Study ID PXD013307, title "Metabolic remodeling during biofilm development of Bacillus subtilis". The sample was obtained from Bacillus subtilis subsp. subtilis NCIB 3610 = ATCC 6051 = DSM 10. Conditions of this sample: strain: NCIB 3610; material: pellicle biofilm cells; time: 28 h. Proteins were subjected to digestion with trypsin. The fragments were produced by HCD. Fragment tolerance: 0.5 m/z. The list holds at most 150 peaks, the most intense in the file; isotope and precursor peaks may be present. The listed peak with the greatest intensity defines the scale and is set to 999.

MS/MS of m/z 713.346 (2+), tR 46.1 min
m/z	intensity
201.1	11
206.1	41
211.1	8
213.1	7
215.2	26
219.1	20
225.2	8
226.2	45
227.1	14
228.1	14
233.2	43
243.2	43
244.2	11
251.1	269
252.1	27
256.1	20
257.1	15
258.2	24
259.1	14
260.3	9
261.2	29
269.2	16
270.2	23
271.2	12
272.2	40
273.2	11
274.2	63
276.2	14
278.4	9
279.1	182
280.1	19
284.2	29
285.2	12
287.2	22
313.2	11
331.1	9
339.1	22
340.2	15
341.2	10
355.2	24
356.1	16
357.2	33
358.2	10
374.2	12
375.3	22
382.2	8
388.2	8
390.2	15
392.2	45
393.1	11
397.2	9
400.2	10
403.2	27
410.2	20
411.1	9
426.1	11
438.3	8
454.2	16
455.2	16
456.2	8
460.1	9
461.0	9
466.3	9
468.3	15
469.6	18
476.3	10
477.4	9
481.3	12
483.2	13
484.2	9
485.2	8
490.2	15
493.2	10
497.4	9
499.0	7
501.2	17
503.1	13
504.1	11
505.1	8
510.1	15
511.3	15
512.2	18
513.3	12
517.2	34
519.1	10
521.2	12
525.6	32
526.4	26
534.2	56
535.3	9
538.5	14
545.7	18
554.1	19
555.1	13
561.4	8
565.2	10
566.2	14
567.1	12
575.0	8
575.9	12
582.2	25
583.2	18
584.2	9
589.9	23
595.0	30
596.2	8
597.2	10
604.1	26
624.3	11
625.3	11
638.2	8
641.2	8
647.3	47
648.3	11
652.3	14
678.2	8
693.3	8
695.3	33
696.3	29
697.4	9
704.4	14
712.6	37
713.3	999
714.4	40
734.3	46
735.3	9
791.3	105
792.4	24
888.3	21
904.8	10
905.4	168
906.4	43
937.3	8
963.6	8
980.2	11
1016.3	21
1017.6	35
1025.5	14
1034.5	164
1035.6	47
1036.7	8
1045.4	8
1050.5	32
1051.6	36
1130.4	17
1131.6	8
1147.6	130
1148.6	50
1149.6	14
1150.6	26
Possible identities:
#1 MFLENGSIMEVR | very strong
Modifications: none
Calculated mass: 1424.6792 Da
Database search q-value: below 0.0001
Taxon: Bacillus subtilis
Order not shown by the fragments: M1-F2, V11-R12
Ion assignments: 251.1 a2, 279.1 b2, 905.4 y8, 1034.5 y9, 1147.6 y10, 791.3 y7, 274.2 y2, 534.2 y4, 1148.6 y10 13C, 647.3 y5, 1035.6 y9 13C, 734.3 y6, 392.2 b3, 906.4 y8 13C, 517.2 y4-NH3, 261.2 b2-H2O, 403.2 y3, 792.4 y7 13C, 374.2 b3-H2O, 521.2 b4, 393.1 b3 13C, 648.3 y5 13C, 493.2 a4, 735.3 y6 13C, 535.3 y4 13C